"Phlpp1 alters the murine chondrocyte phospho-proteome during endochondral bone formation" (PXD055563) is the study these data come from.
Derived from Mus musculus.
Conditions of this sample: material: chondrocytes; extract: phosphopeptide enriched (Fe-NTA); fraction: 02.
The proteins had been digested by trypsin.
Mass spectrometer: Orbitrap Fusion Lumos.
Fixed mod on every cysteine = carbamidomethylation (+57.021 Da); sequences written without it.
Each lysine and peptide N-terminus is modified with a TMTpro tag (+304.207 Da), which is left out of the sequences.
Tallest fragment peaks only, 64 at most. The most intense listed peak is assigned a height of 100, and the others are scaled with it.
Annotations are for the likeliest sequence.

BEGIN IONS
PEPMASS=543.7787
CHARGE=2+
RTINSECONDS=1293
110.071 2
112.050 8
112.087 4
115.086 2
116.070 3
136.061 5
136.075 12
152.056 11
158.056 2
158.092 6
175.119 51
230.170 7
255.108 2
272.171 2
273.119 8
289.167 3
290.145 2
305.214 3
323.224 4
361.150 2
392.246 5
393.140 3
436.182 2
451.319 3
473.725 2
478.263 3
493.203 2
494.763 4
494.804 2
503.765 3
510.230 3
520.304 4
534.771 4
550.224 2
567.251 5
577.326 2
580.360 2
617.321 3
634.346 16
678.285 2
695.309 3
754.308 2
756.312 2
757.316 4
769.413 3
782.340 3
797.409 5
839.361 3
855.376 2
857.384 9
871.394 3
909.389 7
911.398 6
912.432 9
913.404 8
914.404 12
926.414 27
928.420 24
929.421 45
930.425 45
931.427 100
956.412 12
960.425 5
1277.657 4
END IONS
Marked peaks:
y1+	175.119
y2+	290.145
y4+	510.230
y5+	567.251
y6+	695.309
b1+	392.246
b2+	520.304
b3+	577.326
b4+	634.346
b5+	797.409
b6+	912.432
y1-NH3+	158.092
y2-NH3+	273.119
y3-NH3+	436.182
y4-NH3+	493.203
y5-NH3+	550.224
y6-NH3+	678.285
b4-NH3+	617.321
a5+	769.413
precursor-H2O++	534.771
GGYD internal	393.140
imm. R-NH3	112.087
imm. Y	136.075
whole tag	305.214
Sequences that fit:
  SQGGYDR 0.99
PTMs: only the fixed ones; Chemical formula: C39[13C]7H72N12[15N]2O16; Theoretical neutral mass: 1085.5426 Da; Intensity explained: 28%; Organism: Mus musculus; Stretches of unproven order: none